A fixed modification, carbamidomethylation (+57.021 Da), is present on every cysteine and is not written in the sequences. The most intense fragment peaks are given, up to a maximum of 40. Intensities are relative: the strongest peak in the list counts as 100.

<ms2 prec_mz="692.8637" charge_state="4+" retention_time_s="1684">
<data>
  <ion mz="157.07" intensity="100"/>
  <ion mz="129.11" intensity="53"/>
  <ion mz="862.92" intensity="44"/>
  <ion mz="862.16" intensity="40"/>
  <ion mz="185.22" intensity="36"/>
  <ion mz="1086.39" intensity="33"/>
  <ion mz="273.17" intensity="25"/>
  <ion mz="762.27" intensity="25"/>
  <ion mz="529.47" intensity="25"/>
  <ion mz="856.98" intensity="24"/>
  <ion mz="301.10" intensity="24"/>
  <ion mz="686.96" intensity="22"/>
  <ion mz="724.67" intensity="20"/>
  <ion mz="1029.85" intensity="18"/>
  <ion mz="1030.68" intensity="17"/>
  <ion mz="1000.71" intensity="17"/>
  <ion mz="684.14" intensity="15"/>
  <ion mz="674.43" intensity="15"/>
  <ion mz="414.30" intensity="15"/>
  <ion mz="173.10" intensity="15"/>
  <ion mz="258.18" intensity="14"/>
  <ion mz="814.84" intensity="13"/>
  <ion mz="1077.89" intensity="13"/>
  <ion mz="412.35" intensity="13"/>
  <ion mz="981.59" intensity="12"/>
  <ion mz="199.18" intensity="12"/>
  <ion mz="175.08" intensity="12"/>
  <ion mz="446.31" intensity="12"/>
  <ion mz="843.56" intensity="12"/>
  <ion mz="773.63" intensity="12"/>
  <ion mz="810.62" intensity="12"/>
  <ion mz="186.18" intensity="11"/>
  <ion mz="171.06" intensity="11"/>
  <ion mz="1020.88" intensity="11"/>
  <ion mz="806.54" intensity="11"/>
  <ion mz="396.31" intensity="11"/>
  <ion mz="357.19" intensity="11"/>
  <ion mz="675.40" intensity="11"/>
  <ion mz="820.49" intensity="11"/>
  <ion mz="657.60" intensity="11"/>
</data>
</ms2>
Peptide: ALGSGVIINADKGYAVTNNHVVENANK (prob. 0.90)
Backbone bonds with an ion: 7 of 26
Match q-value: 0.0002
Protein: Probable serine protease do-like (degP, P57322)
Fragment assignments: a2 (157.07) | y1-H2O (129.11) | y25 3+ (862.16) | b2 (185.22) | y20 2+ (1086.39) | y21 3+ (762.27) | a4 (301.10) | y19 3+ (686.96) | y20 3+ (724.67) | y19 2+ (1029.85) | y6 (674.43) | y4 (446.31) | y7 (773.63)

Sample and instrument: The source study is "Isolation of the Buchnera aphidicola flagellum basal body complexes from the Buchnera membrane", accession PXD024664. Organism(s): Buchnera aphidicola str. APS (Acyrthosiphon pisum). Experimental condition: strain: APS (symbiont of Acyrthosiphon pisum); material: Buchnera cells isolated from pea aphids; host: Acyrthosiphon pisum line LSR1, 4th instar. Digestion enzyme: trypsin. Acquisition was done on Orbitrap Fusion. Fragment tolerance: 0.5 m/z.